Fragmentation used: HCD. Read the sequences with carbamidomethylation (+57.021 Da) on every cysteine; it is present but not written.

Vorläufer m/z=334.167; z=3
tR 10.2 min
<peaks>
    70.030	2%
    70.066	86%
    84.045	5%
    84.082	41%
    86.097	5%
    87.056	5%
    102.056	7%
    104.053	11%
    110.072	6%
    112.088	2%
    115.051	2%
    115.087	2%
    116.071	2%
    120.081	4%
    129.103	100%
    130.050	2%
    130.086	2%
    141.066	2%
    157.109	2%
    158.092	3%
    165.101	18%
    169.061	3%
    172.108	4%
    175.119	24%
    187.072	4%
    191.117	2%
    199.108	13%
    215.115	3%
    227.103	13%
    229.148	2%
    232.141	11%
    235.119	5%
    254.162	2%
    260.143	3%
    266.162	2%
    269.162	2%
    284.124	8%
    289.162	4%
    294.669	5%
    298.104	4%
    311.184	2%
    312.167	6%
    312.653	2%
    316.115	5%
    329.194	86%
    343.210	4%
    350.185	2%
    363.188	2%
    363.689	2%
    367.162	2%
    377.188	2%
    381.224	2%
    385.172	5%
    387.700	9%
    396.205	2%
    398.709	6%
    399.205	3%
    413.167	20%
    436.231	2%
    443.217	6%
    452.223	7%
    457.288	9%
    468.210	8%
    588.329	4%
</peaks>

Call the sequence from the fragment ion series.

Precursor m/z = 334.167, charge = 3+, neutral mass = 999.479 Da.

The y ladder begins at 19.018 (water plus a proton) and is read from the C-terminus:
y1 175.119: +156.101 = R
y2 232.141: +57.022 = G
y3 329.194: +97.053 = P
y4 457.288: +128.094 = K
y5 588.329: +131.041 = M
Last y ion to MH+: 412.16 = a stretch that the mass alone does not identify

b series, N-terminal end first, starting from the mass of a proton (1.007):
b2 227.103: +226.096 = possibly E + P
b3 284.124: +57.021 = G
b4 413.167: +129.043 = E

The steps fix {226.096}GEMKPGR, where a mass stands for residues that they leave open.

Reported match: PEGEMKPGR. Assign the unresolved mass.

PE accounts for the 226.096 gap (calc. 226.095).
Total: 999.481 Da calculated, 999.479 Da from the precursor.

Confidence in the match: high, 99%
Fragment annotation: immonium P = 70.066, immonium E-H2O = 84.045, immonium K-NH3 = 84.082, immonium E = 102.056, immonium M = 104.053, immonium R-NH3 = 112.088, y1-H2O = 157.109, y1-NH3 = 158.092, y3(2+) = 165.101, internal EG-H2O = 169.061, y1 = 175.119, internal EG = 187.072, a2 = 199.108, y2-NH3 = 215.115, b2 = 227.103, y4(2+) = 229.148, y2 = 232.141, internal MK = 260.143, b3 = 284.124, y5(2+) = 294.669, internal EGE-H2O = 298.104, y3-H2O = 311.184, y3-NH3 = 312.167, internal EGE = 316.115, y3 = 329.194, y6-H2O(2+) = 350.185, a4 = 385.172, y7(2+) = 387.700, b4 = 413.167, y8-H2O(2+) = 443.217, y8(2+) = 452.223, y4 = 457.288, y5 = 588.329